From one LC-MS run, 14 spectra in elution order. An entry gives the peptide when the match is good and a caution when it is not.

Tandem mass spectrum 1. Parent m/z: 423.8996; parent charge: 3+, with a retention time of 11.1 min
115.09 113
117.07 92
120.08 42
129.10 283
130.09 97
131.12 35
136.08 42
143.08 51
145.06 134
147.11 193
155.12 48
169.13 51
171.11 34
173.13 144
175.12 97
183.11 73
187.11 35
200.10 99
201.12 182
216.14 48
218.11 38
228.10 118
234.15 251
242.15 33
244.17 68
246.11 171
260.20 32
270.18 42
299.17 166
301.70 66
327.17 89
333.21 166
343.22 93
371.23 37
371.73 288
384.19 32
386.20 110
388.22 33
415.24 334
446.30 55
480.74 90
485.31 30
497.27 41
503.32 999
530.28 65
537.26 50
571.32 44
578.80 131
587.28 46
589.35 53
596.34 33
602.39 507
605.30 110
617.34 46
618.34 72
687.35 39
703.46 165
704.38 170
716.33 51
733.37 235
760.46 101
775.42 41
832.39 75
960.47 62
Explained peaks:
175.12: y1
832.39: y7
960.47: y8
480.74: y8(2+)
530.28: y9(2+)
578.80: y10(2+)
386.20: y3-NH3
Rank 1: IPVKEGENIDR
Certainty: 0.80
Not ruled out: none of these (confidence 0.20)

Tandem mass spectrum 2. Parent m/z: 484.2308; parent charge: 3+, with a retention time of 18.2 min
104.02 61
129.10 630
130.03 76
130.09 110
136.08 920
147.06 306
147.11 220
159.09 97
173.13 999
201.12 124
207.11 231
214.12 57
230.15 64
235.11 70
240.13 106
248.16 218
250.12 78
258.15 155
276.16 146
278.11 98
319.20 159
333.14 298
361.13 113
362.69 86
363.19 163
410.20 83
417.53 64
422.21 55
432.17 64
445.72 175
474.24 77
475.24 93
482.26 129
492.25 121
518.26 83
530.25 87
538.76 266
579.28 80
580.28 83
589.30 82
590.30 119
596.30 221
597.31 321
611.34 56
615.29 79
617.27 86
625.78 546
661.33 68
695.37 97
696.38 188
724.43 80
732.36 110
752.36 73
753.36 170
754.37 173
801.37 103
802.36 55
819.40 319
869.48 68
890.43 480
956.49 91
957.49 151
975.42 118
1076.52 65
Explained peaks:
147.11: y1
276.16: y2
661.33: y5
732.36: y6
819.40: y7
410.20: y7(2+)
890.43: y8
445.72: y8(2+)
1076.52: y9
538.76: y9(2+)
625.78: y10(2+)
417.53: y10(3+)
201.12: b2
129.10: y1-H2O
130.09: y1-NH3
258.15: y2-H2O
530.25: y4-NH3
802.36: y7-NH3
617.27: y10-NH3(2+)
173.13: a2
432.17: internal-C[+71.0371]WA
159.09: immonium W
Rank 1: SLC[+71.0371]WASANRDEK
Certainty: 0.90

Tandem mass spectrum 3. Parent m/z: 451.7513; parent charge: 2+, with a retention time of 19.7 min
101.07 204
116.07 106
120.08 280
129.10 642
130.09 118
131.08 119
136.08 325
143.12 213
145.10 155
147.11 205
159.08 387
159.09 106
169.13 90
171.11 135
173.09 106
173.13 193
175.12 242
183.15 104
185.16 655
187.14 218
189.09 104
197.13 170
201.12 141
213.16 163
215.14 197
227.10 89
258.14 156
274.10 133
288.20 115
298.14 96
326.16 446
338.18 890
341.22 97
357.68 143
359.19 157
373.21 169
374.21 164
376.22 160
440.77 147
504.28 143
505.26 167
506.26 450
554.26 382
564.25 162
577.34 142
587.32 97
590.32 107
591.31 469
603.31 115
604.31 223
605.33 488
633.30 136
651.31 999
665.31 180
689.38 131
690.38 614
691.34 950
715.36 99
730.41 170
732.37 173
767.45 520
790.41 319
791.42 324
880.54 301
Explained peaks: nothing assigned
Rank 1: no reliable match

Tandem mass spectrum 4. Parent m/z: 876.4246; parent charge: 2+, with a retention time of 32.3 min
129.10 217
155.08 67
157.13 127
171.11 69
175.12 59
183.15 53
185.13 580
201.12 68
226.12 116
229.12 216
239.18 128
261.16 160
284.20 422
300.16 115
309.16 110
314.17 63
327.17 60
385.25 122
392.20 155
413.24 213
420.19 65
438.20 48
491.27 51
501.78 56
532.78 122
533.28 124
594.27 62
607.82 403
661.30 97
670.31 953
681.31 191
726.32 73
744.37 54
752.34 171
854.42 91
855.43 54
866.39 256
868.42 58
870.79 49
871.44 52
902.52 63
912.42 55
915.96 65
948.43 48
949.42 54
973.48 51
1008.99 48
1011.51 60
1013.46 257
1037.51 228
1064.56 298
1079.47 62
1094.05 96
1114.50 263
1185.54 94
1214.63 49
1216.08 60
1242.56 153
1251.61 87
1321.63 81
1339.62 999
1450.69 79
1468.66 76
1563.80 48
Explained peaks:
261.16: y3
392.20: y4
491.27: y5
594.27: y6
681.31: y7
752.34: y8
866.39: y9
1013.46: y10
1114.50: y11
1185.54: y12
1242.56: y13
1339.62: y14
670.31: y14(2+)
1468.66: y15
185.13: b2
284.20: b3
413.24: b4
129.10: y1-H2O
661.30: y14-H2O(2+)
726.32: y15-NH3(2+)
157.13: a2
385.25: a4
155.08: internal-PG
171.11: internal-AV
201.12: internal-VE-CO
226.12: internal-PGA
229.12: internal-VE
300.16: internal-AVE
327.17: internal-PGAT
420.19: internal-FNAS
Rank 1: LAVEPGATFNASCVMGGK
Certainty: 0.90

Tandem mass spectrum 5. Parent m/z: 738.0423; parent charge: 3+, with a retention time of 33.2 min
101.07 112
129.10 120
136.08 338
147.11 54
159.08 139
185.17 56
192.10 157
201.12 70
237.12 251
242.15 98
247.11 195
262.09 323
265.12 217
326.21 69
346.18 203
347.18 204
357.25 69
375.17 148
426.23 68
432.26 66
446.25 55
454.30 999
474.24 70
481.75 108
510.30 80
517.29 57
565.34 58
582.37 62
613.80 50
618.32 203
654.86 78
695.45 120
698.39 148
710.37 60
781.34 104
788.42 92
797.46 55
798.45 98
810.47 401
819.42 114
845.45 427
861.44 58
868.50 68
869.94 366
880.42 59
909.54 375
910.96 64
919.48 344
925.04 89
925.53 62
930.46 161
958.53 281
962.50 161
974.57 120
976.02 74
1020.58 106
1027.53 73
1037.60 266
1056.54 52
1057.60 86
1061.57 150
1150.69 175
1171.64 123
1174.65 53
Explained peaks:
432.26: y4
618.32: y6
788.42: y8
845.45: y9
958.53: y10
1057.60: y11
1171.64: y12
654.86: y13(2+)
819.42: y16(2+)
869.94: y17(2+)
919.48: y18(2+)
976.02: y19(2+)
1027.53: y20(2+)
159.08: b2
262.09: b3
375.17: b4
474.24: b5
710.37: y14-H2O(2+)
910.96: y18-NH3(2+)
347.18: a4
446.25: a5
Rank 1: TGCIVTAEEHNVLGGLGESVAR
Certainty: 0.90

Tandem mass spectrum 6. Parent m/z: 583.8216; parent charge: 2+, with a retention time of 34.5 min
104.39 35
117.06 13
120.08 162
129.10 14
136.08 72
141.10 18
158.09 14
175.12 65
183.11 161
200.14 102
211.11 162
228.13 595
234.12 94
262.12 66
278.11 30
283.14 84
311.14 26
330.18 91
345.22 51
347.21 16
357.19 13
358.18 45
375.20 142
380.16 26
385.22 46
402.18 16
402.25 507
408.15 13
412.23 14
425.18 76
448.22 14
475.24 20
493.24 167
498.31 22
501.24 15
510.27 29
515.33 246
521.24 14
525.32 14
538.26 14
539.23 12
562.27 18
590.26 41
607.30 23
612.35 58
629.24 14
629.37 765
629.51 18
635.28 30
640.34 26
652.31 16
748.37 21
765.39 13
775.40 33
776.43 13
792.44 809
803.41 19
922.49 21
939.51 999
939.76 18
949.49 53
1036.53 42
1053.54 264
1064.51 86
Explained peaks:
175.12: y1
345.22: y3
402.25: y4
515.33: y5
629.37: y6
792.44: y7
939.51: y8
1053.54: y9
228.13: b2
375.20: b3
538.26: b4
652.31: b5
765.39: b6
158.09: y1-NH3
385.22: y4-NH3
498.31: y5-NH3
612.35: y6-NH3
775.40: y7-NH3
922.49: y8-NH3
1036.53: y9-NH3
211.11: b2-NH3
357.19: b3-H2O
358.18: b3-NH3
521.24: b4-NH3
635.28: b5-NH3
748.37: b6-NH3
200.14: a2
347.21: a3
234.12: internal-NF-CO
262.12: internal-NF
278.11: internal-YN
283.14: internal-FY-CO
311.14: internal-FY
425.18: internal-NFY
539.23: internal-NFYN
120.08: immonium F
136.08: immonium Y
Rank 1: LNFYNIGGIR
Certainty: 0.99

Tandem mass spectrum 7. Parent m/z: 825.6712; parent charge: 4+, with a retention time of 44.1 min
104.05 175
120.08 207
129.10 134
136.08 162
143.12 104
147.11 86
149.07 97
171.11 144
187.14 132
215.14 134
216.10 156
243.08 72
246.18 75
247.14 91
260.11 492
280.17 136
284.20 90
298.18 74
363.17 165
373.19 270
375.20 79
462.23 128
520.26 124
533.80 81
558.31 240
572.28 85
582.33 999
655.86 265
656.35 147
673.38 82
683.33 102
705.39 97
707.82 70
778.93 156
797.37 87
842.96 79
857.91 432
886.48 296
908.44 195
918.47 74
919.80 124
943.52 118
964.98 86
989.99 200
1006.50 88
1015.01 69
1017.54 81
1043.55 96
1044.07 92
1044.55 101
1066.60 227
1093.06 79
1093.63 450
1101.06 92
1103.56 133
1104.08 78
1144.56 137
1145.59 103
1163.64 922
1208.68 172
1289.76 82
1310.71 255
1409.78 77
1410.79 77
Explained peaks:
147.11: y1
246.18: y2
1066.60: y9
533.80: y9(2+)
1163.64: y10
582.33: y10(2+)
1310.71: y11
655.86: y11(2+)
1409.78: y12
705.39: y12(2+)
778.93: y13(2+)
842.96: y14(2+)
886.48: y15(2+)
1043.55: y18(2+)
1101.06: y19(2+)
260.11: b2
373.19: b3
520.26: b4
683.33: b5
797.37: b6
129.10: y1-H2O
243.08: b2-NH3
187.14: internal-TL-CO
215.14: internal-TL
216.10: internal-SQ
247.14: internal-FV
363.17: internal-SQF
375.20: internal-QFV
462.23: internal-SQFV
104.05: immonium M
120.08: immonium F
136.08: immonium Y
1410.79: y12+i
Rank 1: MQLFYNSTLDNSISQFVFPPEESKHIVK as its M+1 isotope
Certainty: 0.99

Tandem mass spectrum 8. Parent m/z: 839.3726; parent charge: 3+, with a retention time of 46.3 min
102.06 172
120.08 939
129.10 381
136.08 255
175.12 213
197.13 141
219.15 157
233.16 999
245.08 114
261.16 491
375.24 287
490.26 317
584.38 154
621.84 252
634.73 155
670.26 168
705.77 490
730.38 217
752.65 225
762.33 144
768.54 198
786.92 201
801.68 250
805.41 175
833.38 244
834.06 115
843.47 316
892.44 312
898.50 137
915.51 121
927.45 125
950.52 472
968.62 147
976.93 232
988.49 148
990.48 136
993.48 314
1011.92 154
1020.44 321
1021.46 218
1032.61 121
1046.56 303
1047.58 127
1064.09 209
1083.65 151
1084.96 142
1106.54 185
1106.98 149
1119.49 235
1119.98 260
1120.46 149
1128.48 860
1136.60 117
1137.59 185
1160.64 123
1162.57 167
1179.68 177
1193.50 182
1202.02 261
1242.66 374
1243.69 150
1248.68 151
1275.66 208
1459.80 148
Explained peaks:
175.12: y1
375.24: y3
490.26: y4
805.41: y7
892.44: y8
993.48: y9
833.38: y15(2+)
976.93: y18(2+)
1020.44: y19(2+)
1084.96: y20(2+)
1128.48: y21(2+)
752.65: y21(3+)
1202.02: y22(2+)
801.68: y22(3+)
261.16: b2
1011.92: y19-NH3(2+)
1119.98: y21-NH3(2+)
1193.50: y22-NH3(2+)
762.33: b7-H2O
233.16: a2
102.06: immonium E
120.08: immonium F
136.08: immonium Y
Rank 1: LFSESSEASYEAAITSSIDDLSR and a calcium ion in place of two protons (+37.947 Da), position not fixed by the fragments
Certainty: 0.90

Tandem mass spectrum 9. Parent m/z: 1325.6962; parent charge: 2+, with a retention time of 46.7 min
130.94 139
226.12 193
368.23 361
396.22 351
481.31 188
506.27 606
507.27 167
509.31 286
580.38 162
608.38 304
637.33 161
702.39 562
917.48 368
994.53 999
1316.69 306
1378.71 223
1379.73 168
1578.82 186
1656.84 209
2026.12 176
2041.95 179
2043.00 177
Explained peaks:
506.27: y4
702.39: y6
917.48: y8
1378.71: y12
1578.82: y14
226.12: b3
396.22: b5
509.31: b6
608.38: b7
368.23: a5
481.31: a6
580.38: a7
1316.69: p-NH3(2+)
Rank 1: GPAGILVNGEYTVTNFVTNPVPSFR as its M+1 isotope
Certainty: 0.80
Not ruled out: GPAGILVN(deam)GEYTVTNFVTNPVPSFR (confidence 0.10)
Deamidation and a 13C precursor both add about 1 Da.

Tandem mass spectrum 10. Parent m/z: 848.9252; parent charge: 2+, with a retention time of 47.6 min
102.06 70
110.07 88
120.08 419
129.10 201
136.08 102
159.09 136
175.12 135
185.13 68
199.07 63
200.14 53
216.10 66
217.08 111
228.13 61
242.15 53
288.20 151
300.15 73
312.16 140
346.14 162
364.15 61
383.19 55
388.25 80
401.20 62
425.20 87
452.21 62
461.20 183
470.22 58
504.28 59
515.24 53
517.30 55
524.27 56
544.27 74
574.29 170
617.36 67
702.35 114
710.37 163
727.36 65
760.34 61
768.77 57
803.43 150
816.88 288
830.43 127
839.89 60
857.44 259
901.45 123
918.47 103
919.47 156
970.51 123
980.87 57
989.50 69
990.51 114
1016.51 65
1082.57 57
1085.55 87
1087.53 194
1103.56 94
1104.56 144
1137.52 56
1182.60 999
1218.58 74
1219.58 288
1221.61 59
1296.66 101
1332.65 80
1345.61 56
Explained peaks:
175.12: y1
425.20: y3
524.27: y4
710.37: y6
857.44: y7
970.51: y8
1085.55: y9
1182.60: y10
1296.66: y11
185.13: b2
300.15: b3
401.20: b4
515.24: b5
383.19: b4-H2O
120.08: immonium F
Rank 1: LADTNPDIFSVVFCR
Certainty: 0.90

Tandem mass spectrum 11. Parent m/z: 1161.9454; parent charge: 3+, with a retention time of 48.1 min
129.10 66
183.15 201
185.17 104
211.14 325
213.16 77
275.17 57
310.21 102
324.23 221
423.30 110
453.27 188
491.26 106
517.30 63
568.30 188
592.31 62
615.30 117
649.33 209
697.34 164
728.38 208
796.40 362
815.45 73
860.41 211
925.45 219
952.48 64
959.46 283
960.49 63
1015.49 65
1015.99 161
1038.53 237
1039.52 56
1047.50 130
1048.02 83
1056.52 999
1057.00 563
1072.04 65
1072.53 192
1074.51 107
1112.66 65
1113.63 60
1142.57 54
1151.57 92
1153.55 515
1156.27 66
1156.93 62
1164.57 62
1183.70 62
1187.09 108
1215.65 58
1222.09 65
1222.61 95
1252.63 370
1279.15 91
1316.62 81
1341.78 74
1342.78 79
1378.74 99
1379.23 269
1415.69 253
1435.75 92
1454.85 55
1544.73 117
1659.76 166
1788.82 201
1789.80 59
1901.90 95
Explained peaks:
275.17: y3
517.30: y5
815.45: y8
1112.66: y11
1183.70: y12
1341.78: y14
1454.85: y15
1378.74: y27(2+)
615.30: b5
728.38: b6
1015.49: b18(2+)
1072.04: b19(2+)
1222.09: b23(2+)
129.10: y1-H2O
1038.53: b9-NH3
1142.57: b21-NH3(2+)
1156.27: p-NH3(3+)
1342.78: y14+i
Rank 1: KEELDIPVMHDDQHGTAIISAAALLNALEIAGK
Certainty: 0.90

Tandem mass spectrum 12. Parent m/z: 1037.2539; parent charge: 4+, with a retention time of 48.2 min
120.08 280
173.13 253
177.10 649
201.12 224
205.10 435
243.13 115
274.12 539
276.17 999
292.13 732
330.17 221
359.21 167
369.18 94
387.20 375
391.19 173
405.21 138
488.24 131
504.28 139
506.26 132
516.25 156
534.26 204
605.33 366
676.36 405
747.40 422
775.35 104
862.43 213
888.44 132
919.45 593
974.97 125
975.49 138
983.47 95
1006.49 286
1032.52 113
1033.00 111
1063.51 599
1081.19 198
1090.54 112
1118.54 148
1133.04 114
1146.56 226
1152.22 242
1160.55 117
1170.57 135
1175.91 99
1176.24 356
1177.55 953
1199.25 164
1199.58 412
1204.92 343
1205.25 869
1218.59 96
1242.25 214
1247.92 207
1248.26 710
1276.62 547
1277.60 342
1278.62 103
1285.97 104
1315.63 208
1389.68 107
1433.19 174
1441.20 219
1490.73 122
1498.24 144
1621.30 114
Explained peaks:
276.17: y2
391.19: y3
504.28: y4
605.33: y5
676.36: y6
747.40: y7
862.43: y8
919.45: y9
1006.49: y10
1063.51: y11
1177.55: y12
1276.62: y13
1389.68: y14
1490.73: y15
974.97: y19(2+)
1441.20: y28(2+)
1118.54: y32(3+)
1152.22: y33(3+)
1175.91: y34(3+)
1204.92: y35(3+)
1247.92: y36(3+)
205.10: b2
292.13: b3
405.21: b4
534.26: b5
330.17: y6-NH3(2+)
274.12: b3-H2O
387.20: b4-H2O
516.25: b5-H2O
775.35: b8-H2O
888.44: b9-H2O
177.10: a2
1033.00: p-NH3(4+)
173.13: internal-SL-CO
201.12: internal-SL
243.13: internal-LE
120.08: immonium F
1176.24: y34(3+)+i
1205.25: y35(3+)+i
1248.26: y36(3+)+i
Rank 1: GFSLESATLDMLGTCEKVSIDKDNTTIVNGSGDAATIDTR
Certainty: 0.90

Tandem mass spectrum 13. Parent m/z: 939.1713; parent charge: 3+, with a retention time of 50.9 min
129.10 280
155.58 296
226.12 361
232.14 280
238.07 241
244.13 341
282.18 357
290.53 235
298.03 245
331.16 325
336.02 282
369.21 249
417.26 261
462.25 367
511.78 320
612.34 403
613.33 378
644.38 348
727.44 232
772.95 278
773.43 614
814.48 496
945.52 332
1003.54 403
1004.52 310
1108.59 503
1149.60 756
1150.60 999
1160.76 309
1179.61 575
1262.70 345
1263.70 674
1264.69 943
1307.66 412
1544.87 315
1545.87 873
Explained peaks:
644.38: y5
814.48: y7
945.52: y8
1108.59: y9
1179.61: y10
1307.66: y12
462.25: b9(2+)
511.78: b10(2+)
226.12: b5-NH3(2+)
Rank 1: NGAKPNDLLVVTGDLGAAYMGLQVLER as its M+1 isotope
Certainty: 0.90

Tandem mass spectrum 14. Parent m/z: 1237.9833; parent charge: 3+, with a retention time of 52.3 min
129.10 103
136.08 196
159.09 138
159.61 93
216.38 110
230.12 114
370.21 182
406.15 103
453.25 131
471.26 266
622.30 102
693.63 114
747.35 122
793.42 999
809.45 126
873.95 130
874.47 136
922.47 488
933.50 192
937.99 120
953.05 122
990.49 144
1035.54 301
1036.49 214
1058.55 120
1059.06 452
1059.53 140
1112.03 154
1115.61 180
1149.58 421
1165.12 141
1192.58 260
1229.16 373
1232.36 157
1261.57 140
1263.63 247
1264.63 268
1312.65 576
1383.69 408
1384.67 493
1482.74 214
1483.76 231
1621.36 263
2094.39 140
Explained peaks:
793.42: y7
922.47: y8
1035.54: y9
1149.58: y10
1312.65: y11
1383.69: y12
1482.74: y13
1621.36: y28(2+)
370.21: b4
471.26: b5
1059.06: b19(2+)
1115.61: b20(2+)
1165.12: b21(2+)
453.25: b5-H2O
230.12: internal-QT
136.08: immonium Y
Rank 1: AGIQTPILVLHPQEVN(deam)FEEIVAYNLEPSIYSAR
Certainty: 0.65
Not ruled out: AGIQTPILVLHPQ(deam)EVNFEEIVAYNLEPSIYSAR (confidence 0.20); none of these (confidence 0.15)
The site of the modification is ambiguous.

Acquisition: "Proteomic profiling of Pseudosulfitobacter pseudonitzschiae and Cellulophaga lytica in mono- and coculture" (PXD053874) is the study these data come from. Species listed for the study: Cellulophaga lytica and Pseudosulfitobacter pseudonitzschiae. The proteins underwent trypsin digestion. Instrument = Orbitrap Exploris 480; fragmentation = HCD.